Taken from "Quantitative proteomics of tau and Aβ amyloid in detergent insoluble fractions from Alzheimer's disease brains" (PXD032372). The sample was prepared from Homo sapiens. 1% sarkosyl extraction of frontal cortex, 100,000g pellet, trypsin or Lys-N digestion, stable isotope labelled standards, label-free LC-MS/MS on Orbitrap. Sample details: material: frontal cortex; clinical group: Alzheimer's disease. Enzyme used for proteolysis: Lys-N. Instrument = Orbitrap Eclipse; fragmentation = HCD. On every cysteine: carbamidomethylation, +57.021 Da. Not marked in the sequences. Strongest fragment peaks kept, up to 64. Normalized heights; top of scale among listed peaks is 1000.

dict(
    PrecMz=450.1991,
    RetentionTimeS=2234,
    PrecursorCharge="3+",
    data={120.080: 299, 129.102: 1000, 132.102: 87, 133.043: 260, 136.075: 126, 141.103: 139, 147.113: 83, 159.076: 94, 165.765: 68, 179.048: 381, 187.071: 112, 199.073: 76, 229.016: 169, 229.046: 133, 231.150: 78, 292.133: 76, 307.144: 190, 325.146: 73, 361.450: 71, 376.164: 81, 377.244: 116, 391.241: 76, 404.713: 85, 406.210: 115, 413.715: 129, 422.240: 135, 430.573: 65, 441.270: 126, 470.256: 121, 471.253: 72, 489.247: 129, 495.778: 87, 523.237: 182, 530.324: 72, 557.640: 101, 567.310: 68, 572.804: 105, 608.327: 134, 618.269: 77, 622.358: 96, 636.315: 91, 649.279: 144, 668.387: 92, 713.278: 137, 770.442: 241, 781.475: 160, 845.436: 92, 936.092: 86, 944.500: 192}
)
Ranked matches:
#1 KSCFLCM[Oxidation]VCK (firm)
Chemical formula: C55H93N15O16S4
Theoretical neutral mass: 1347.5808 Da
Precursor error: -3.9 ppm
From protein: Cysteine and glycine-rich protein 1 (CSRP1, P21291)
Species: Homo sapiens
Neutral mass: 1347.575 Da
Stretches of unproven order: K1-C3, C6-M7
What each peak is: {"120.080": "Imm-F", "129.102": "y1-H2O", "133.043": "Imm-C(cam)", "147.113": "y1", "307.144": "y2", "325.146": "y7^3", "376.164": "b3", "406.210": "y3", "489.247": "y4-CH4SO", "523.237": "b4", "636.315": "b5", "649.279": "y5-CH4SO", "713.278": "y5"}